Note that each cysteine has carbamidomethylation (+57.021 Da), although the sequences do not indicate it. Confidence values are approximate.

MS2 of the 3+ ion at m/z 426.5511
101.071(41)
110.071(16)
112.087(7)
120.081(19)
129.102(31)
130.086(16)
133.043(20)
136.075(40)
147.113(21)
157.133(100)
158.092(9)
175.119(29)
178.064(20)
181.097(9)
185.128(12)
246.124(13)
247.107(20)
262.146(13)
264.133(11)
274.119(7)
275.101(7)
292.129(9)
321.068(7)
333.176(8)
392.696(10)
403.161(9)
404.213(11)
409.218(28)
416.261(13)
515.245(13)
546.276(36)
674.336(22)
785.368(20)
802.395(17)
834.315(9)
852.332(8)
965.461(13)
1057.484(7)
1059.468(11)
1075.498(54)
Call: AIQYQQHFSR
Match confidence: 99%
Elemental formula: C57H84N18O16
Monoisotopic mass: 1276.6313 Da
Mass error: +0.2 ppm
Matched intensity: 64%
Bonds covered: 7 of 9
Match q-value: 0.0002
Measured neutral mass: 1276.631 Da
Order not fixed by the main ion series: A1-I2, F8-S9
Ions assigned: imm(Q) (101.071), imm(H) (110.071), imm(R-NH3) (112.087), imm(F) (120.081), imm(Y) (136.075), a2 (157.133), y1-NH3 (158.092), y1 (175.119), b2 (185.128), internal QY-CO (264.133), internal QY (292.129), y6-H2O^2+ (392.696), y3 (409.218), y4 (546.276), y5 (674.336), y6-NH3 (785.368), y6 (802.395), y7 (965.461), y8-H2O (1075.498)

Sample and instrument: Organism(s): Homo sapiens. Sample details: material: cerebrospinal fluid. Peptides were generated by digestion with trypsin. Instrument: Q Exactive. Fragment m/z values are singly charged equivalents where a charge could be assigned, and as recorded otherwise.